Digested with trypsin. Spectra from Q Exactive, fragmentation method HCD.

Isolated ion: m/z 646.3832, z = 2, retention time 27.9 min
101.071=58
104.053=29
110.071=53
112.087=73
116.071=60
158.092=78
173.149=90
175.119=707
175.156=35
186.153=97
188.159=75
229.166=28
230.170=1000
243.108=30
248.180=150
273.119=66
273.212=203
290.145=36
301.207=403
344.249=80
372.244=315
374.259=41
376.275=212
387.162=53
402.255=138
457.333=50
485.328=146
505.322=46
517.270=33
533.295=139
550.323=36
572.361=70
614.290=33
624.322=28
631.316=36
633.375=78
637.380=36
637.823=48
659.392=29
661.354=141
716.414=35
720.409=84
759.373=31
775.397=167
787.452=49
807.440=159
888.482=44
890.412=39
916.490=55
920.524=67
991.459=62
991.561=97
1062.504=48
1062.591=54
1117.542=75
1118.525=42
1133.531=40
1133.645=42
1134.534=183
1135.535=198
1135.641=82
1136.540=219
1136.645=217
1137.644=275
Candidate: [TMT6plex]-AAISSGAEK[TMT6plex]
Probability: 99%
Elemental formula: C50[13C]8H100N12[15N]2O18; Theoretical neutral mass: 1290.7549 Da; Explained intensity: 43%; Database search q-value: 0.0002; Neutral mass: 1290.752 Da
Assigned peaks: 376.28 [y1] | 505.32 [y2] | 633.38 [y4] | 720.41 [y5] | 807.44 [y6] | 920.52 [y7] | 991.56 [y8] | 301.21 [b1] | 372.24 [b2] | 485.33 [b3] | 572.36 [b4] | 659.39 [b5] | 716.41 [b6] | 787.45 [b7] | 916.49 [b8] | 273.21 [a1] | 344.25 [a2] | 457.33 [a3] | 637.38 [precursor-18(2+)] | 230.17 [cleaved tag]
Looks chimeric with: [TMT6plex]-ATMQNLNDR/2 at m/z 646.33, with 175.12 [y1] | 290.15 [y2] | 402.26 [b2] | 517.27 [y4] | 533.30 [b3] | 631.32 [y5] | 661.35 [b4] | 759.37 [y6] | 775.40 [b5] | 888.48 [b6] | 890.41 [y7] | 991.46 [y8]